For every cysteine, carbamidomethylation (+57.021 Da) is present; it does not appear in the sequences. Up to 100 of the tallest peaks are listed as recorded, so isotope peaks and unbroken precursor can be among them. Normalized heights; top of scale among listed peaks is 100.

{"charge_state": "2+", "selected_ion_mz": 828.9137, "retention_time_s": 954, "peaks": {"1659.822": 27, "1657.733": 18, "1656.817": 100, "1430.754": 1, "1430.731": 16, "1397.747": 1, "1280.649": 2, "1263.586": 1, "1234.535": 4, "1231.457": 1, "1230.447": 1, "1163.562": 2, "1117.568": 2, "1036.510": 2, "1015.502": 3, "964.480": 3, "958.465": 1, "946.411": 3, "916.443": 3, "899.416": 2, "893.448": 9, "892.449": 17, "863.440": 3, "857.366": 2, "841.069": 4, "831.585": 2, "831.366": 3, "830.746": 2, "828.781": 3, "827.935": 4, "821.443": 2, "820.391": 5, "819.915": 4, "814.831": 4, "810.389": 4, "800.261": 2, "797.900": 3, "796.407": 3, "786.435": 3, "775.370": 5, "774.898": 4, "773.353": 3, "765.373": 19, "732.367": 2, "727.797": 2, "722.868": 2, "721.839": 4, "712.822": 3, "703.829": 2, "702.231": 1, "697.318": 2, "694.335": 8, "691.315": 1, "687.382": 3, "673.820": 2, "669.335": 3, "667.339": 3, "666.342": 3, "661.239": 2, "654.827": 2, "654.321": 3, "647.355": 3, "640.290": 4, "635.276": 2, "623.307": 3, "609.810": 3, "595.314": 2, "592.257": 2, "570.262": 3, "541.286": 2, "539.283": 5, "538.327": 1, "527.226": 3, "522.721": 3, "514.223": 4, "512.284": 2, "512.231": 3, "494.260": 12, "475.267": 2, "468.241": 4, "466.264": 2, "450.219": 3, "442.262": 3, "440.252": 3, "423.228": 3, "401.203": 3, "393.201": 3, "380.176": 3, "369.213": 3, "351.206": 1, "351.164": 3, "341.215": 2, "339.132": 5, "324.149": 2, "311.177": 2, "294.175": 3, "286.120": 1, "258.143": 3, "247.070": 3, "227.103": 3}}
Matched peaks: 227.103 is b2, 324.149 is b3, 423.228 is b4, 466.264 is a5, 468.241 is PVAEA internal, 494.260 is b5, 539.283 is PVAEAA internal, 623.307 is b6, 666.342 is a7, 694.335 is b7, 765.373 is b8, 819.915 is precursor-H2O++, 820.391 is precursor-NH3++, 892.449 is y8, 893.448 is y8 isotope, 1163.562 is y11, 1430.731 is y14, 1656.817 is precursor
Top candidate: PEPVAEAAPSYAPTTR
Confidence: tentative, 60%
Other possibilities: none of these (tentative, 40%)

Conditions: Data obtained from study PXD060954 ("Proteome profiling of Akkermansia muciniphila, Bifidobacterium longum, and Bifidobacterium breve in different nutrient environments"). Taxon: Akkermansia muciniphila ATCC BAA-835. Sample conditions: strain: ATCC BAA-835; treatment: monoculture; medium: BHI base medium; material: cell pellet; time: 24 h. Peptides were produced with trypsin as the protease. The data come from timsTOF Pro.